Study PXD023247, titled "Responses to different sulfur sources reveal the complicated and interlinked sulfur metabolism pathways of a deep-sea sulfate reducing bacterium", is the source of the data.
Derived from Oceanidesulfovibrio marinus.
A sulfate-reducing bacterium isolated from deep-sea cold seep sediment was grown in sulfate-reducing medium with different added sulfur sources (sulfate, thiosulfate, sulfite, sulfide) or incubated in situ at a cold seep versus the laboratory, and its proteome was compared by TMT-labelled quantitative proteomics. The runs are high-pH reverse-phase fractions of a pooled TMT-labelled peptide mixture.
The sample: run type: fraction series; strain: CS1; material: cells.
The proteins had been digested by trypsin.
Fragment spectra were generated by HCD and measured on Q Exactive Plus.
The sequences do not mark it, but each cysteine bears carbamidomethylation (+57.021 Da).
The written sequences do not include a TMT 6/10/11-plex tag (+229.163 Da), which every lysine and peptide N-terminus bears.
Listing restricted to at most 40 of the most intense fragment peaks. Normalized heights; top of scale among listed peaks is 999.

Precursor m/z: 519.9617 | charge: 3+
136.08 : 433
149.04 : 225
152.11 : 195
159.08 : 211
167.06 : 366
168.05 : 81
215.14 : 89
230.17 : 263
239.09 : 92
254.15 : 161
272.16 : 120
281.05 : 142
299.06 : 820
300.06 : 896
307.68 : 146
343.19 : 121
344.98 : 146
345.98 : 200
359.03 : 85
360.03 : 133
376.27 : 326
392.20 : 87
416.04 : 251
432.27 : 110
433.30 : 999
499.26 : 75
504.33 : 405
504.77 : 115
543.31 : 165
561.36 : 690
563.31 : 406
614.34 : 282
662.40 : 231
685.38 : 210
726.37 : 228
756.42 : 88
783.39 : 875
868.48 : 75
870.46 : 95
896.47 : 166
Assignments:
  376.27 y_1 +K
  433.30 y_2 +G
  504.33 y_3 +A
  561.36 y_4 +G
  662.40 y_5 +T
  432.27 b_2 +TT
  563.31 b_3 +M
  726.37 b_4 +Y
  783.39 b_5 +G
  896.47 b_6 +L
  868.48 a_6
  159.08 TG internal
  215.14 LT internal
  254.15 GLT-H2O internal
  272.16 GLT internal
  343.19 LTGA internal
  136.08 imm. Y
  230.17 tag ion
Shortlist:
- TTMYGLTGAGK, 99%
Mods: only the fixed ones | Elemental formula: C63[13C]8H118N14[15N]2O20S | Backbone bonds with an ion: 9 of 10 | Organism: Oceanidesulfovibrio marinus | Neutral mass: 1556.863 Da | Stretches of unproven order: T1-T2